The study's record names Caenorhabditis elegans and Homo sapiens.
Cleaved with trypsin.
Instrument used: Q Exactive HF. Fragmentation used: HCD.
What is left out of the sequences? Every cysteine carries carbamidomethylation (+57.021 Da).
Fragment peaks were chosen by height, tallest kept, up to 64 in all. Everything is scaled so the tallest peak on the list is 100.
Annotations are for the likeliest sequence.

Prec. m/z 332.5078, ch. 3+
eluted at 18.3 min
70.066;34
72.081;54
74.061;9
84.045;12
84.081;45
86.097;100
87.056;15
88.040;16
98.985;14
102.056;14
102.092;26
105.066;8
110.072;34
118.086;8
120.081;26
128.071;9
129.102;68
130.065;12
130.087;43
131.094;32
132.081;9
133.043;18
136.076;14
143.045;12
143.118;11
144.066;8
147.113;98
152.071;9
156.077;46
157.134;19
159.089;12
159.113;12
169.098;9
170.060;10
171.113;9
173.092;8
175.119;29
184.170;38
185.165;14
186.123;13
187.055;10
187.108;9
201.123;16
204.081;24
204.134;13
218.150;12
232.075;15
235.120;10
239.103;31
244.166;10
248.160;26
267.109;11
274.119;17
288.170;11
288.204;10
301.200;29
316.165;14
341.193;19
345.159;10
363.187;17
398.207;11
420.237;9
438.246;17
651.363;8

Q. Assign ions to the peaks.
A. 147.113 is y1+, 74.061 is y1++, 204.134 is y2+, 341.193 is y3+, 438.246 is y4+, 651.363 is y6+, 232.075 is b2+, 345.159 is b3+, 129.102 is y1-H2O+, 130.087 is y1-NH3+, 186.123 is y2-H2O+, 187.108 is y2-NH3+, 420.237 is y4-H2O+, 133.043 is a1+, 204.081 is a2+, 70.066 is P immonium, 72.081 is V immonium, 84.081 is K-NH3 immonium, 86.097 is L/I immonium, 87.056 is N immonium, 110.072 is H immonium

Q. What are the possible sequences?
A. CAIVNPHGK, 0.98

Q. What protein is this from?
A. Disorganized muscle protein 1 (dim-1, Q18066, Caenorhabditis elegans), residues 399 to 407.